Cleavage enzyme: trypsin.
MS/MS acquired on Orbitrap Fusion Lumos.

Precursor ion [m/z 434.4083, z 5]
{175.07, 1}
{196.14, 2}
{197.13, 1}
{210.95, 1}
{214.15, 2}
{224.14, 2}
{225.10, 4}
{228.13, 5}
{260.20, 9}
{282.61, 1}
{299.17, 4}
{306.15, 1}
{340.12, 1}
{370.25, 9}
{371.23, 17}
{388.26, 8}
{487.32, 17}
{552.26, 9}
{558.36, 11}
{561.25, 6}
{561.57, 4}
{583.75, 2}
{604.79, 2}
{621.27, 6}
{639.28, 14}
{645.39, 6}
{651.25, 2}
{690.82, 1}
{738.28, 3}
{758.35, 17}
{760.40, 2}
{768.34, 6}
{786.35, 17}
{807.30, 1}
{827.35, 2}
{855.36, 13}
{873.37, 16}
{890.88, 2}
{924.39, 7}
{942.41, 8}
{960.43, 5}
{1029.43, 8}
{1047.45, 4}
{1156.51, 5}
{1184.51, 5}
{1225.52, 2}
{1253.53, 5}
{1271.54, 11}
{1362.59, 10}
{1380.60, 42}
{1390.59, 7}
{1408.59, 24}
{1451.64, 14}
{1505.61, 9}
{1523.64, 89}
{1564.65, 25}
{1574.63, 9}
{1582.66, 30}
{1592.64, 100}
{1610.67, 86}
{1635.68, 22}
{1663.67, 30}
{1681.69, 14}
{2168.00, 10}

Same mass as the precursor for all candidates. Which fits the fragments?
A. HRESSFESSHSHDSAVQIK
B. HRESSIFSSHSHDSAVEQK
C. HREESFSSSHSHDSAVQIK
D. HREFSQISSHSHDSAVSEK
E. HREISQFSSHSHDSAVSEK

The answer is C.

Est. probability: 0.99
Peak annotations: [(260.20, "y2"), (388.26, "y3"), (487.32, "y4"), (558.36, "y5"), (645.39, "y6"), (552.26, "b4"), (639.28, "b5"), (786.35, "b6"), (873.37, "b7"), (960.43, "b8"), (1047.45, "b9"), (1184.51, "b10"), (1271.54, "b11"), (1408.59, "b12"), (1523.64, "b13"), (1610.67, "b14"), (1681.69, "b15"), (890.88, "b16++"), (370.25, "y3-H2O"), (371.23, "y3-NH3"), (621.27, "b5-H2O"), (768.34, "b6-H2O"), (855.36, "b7-H2O"), (942.41, "b8-H2O"), (1029.43, "b9-H2O"), (583.75, "b10-H2O++"), (1253.53, "b11-H2O"), (1390.59, "b12-H2O"), (1505.61, "b13-H2O"), (1592.64, "b14-H2O"), (1663.67, "b15-H2O"), (1156.51, "a10"), (1380.60, "a12"), (1582.66, "a14"), (2168.00, "precursor"), (175.07, "SS internal"), (225.10, "SH internal"), (228.13, "VQ internal"), (299.17, "AVQ internal"), (340.12, "SHD internal")]